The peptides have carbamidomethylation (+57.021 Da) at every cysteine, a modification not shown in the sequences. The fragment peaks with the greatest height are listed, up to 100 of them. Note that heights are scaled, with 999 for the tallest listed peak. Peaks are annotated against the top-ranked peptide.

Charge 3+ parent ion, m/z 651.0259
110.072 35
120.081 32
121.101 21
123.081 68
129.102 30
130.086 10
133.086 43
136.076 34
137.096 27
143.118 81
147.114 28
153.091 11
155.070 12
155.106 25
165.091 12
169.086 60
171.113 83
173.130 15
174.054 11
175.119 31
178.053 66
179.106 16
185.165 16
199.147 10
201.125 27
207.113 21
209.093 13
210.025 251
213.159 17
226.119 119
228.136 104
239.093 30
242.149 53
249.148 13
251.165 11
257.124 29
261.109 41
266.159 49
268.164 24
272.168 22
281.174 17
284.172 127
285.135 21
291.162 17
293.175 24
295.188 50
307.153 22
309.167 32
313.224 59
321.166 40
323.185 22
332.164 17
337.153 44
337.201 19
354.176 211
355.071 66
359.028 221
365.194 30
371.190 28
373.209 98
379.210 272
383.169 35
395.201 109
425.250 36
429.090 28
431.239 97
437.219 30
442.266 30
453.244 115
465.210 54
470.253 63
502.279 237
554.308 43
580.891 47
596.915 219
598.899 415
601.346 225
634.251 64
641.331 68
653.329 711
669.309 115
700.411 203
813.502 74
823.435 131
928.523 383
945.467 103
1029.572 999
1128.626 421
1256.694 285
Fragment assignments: y9 at 1029.57 | y10 at 1128.63 | y8 at 928.52 | y11 at 1256.69 | y4 at 502.28 | y5 at 601.35 | int PQQ at 354.18 | y6 at 700.41 | b8 at 823.44 | y2 at 284.17 | int PQ at 226.12 | int PQQV at 453.24 | b3 at 228.14 | y3 at 431.24 | b2 at 171.11 | a2 at 143.12 | y7 at 813.50 | b5 at 470.25 | int AGL at 242.15 | y2-H2O at 266.16 | immonium H at 110.07 | immonium F at 120.08 | a5 at 442.27 | y1-H2O at 129.10 | int QQ at 257.12 | y1 at 147.11 | int AGLE at 371.19 | int VT at 201.13 | int FH at 285.14 | int LV at 213.16 | int LV-CO at 185.17 | int VT-CO at 173.13 | y1-NH3 at 130.09
Plausible peptides:
- VAGLEPQQVTDLVVAFHK | near certain, 99%
PTMs: none | Chemical formula: C89H143N23O26 | Theoretical neutral mass: 1950.0575 Da | Matched intensity: 52% | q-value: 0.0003 | Source protein: Uncharacterized protein (CHLRE_07g338050v5, A8JCE9) | Species: Chlamydomonas reinhardtii | Observed mass: 1950.056 Da | Residues the ladder does not order: V1-A2, L4-E5, P6-Q7

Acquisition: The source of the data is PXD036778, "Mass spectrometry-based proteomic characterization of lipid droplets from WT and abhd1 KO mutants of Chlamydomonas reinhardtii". Species: Chlamydomonas reinhardtii. The proteins had been digested by trypsin. Spectra from Q Exactive HF.